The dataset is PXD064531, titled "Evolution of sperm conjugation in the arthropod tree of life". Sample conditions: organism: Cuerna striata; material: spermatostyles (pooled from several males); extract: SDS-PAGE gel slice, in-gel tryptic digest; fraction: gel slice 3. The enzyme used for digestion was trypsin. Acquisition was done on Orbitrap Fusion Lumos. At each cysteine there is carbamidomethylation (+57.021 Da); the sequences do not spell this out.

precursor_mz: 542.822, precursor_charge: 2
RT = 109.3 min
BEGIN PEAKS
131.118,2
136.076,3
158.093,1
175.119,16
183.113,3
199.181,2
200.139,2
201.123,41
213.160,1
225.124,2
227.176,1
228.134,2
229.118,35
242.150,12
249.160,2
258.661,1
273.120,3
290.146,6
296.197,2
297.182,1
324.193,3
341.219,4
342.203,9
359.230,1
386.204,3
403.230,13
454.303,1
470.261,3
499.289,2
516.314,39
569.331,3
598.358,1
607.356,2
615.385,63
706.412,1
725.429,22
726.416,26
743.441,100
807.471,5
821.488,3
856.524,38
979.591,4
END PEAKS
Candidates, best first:
* DLIQVLLDR: 99%
Chemical formula: C48H85N13O15
Calculated monoisotopic mass: 1083.6288 Da
Bonds covered: 7 of 8
Precursor neutral mass: 1083.629 Da
Order not shown by the fragments: D1-L2
Ions assigned: y1-NH3 158.093, y1 175.119, LI-CO internal 199.181, QV-CO internal 200.139, a2 201.123, VL internal 213.160, LI internal 227.176, QV internal 228.134, b2 229.118, IQ internal 242.150, y4^2 258.661, y2-NH3 273.120, y2 290.146, b3-H2O 324.193, IQV internal 341.219, b3 342.203, y3-NH3 386.204, y3 403.230, LIQV internal 454.303, b4 470.261, y4-NH3 499.289, y4 516.314, b5 569.331, y5-NH3 598.358, y5 615.385, y6-H2O 725.429, y6-NH3 726.416, y6 743.441, y7 856.524